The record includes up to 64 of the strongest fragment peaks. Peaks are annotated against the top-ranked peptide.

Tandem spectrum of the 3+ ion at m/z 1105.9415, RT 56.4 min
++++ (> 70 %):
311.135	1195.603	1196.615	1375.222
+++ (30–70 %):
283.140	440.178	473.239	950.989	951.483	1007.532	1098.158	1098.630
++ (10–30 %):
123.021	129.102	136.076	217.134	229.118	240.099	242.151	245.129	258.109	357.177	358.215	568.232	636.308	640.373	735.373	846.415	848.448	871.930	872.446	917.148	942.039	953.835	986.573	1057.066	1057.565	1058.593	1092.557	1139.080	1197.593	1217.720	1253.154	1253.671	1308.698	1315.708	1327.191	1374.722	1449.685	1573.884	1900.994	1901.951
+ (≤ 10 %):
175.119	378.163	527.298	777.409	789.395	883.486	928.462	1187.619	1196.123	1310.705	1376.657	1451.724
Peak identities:
y1+: 175.119
y7+: 928.462
y10+: 1195.603
y11+: 1308.698
b2+: 242.151
b3+: 357.177
b6+: 640.373
y23-H2O++: 1196.123
y23-NH3++: 1196.615
Imm-Y: 136.076
Suggested sequence: IQDIGLPVAVVTTSGTAAAELLPAVVEAYYQR, probability 0.60

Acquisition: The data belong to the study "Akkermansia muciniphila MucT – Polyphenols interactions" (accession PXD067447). The analysed material came from Akkermansia muciniphila ATCC BAA-835. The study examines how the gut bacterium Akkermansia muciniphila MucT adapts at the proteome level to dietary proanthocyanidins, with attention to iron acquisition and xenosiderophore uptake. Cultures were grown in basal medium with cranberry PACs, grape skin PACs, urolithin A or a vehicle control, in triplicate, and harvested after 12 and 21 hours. Recorded for this sample: strain: MucT (ATCC BAA-835); material: cells; medium: basal medium; treatment: vehicle control; time: 21 h. The peptides result from digestion with trypsin. Fragmentation was carried out by HCD, with Orbitrap Exploris 480 as the instrument.